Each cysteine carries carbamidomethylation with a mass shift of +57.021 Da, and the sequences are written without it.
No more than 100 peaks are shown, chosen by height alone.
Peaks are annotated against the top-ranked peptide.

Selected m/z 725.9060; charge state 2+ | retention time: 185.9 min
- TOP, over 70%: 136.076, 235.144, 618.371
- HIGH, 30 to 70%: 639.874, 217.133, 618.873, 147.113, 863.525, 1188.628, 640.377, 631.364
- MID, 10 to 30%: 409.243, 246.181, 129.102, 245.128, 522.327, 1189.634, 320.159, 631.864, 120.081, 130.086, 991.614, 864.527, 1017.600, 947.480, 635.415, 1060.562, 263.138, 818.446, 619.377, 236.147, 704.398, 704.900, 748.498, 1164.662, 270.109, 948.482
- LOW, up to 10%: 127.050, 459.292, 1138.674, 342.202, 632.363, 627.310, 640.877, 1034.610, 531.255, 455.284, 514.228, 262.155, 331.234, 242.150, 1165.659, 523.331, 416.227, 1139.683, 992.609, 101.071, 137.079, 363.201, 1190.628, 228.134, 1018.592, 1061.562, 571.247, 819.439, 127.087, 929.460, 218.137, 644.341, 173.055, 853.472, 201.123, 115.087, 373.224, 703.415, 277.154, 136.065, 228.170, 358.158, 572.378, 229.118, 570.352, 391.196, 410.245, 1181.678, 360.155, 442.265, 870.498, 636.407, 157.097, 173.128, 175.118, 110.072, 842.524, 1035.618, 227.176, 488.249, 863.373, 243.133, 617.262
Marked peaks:
y_1 147.113
y_2 246.181
y_3 409.243
y_4 522.327
y_5 635.415
y_6 748.498
y_7 863.525
y_8 991.614
y_9 1138.674
y_10²⁺ 618.371
b_8 929.460
y_1-H2O 129.102
y_1-NH3 130.086
y_2-H2O 228.170
b_5-NH3 571.247
b_11-NH3²⁺ 644.341
int DII 342.202
int DPF 360.155
int PFK 373.224
int DIIL 455.284
int DPFK 488.249
F immonium 120.081
Y immonium 136.076
Y immonium iso1 137.079
y_3 iso1 410.245
y_4 iso1 523.331
y_10²⁺ iso1 618.873
y_10²⁺ iso2 619.377
y_7 iso1 864.527
y_8 iso1 992.609
y_9 iso1 1139.683
Peptide call: (carb)-GDPFKDIILYVK
Reliability: 85%
Other candidates: GDPFK(carb)DIILYVK [5%]
Modified residues: carbamylation on the N-terminus
Chemical formula: C69H107N15O19
Calculated mass: 1449.7868 Da
Matched intensity: 45%
Source protein: eIF5-mimic protein 2 (BZW1, Q7L1Q6)
Position in protein: 268-279
Order not fixed by the main ion series: G1-D2
Looks chimeric with: YVGALEDMLQALK, 2+, precursor 725.89. Ions: b_2 263.138, b_3 320.159, y_3 331.234, b_4 391.196, y_4 459.292, y_5 572.378, y_6 703.415, y_7 818.446, y_8 947.480, y_9 1060.562, y_11 1188.628

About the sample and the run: The sample was prepared from Homo sapiens. The sample: strain: LoVo. Digestion protease: trypsin. Precursors were fragmented using HCD.